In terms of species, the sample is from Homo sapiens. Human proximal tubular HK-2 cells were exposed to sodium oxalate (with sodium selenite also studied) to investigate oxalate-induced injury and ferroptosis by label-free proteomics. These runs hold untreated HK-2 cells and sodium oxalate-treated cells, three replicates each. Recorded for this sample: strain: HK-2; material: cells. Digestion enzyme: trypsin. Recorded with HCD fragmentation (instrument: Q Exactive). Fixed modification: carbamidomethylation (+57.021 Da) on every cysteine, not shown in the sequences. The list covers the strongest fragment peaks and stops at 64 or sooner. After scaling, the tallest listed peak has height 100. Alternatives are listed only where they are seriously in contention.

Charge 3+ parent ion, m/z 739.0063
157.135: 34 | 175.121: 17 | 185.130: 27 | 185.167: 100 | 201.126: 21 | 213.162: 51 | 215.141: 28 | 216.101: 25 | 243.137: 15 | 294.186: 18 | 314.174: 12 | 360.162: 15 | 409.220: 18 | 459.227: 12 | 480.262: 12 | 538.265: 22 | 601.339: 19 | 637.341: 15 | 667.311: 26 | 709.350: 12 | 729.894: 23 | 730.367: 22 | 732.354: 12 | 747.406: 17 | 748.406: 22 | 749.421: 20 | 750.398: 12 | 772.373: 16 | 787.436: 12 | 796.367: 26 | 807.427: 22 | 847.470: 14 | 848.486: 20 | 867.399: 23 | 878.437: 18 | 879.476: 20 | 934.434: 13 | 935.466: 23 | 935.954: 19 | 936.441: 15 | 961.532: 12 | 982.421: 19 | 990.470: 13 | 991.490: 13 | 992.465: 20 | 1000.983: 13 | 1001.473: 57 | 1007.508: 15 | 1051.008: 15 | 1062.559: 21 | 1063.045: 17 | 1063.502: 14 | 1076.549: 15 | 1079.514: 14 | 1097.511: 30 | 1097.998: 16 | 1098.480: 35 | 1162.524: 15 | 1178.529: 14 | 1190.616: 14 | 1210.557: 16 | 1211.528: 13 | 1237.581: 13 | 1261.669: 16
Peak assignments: 175.121 [y1], 409.220 [y3], 538.265 [y4], 667.311 [y5], 796.367 [y6], 867.399 [y7], 982.421 [y8], 213.162 [b2], 934.434 [b8], 185.167 [a2]
Plausible peptides:
- VIDFDENTALDDAEEESFR: 0.90
Chemical formula: C94H139N23O39
Theoretical neutral mass: 2213.9601 Da
Matched intensity: 24%
Bond coverage: 9 of 18
Species: Homo sapiens
Residues the ladder does not order: V1-I2, D3-T8, A9-D11, S17-F18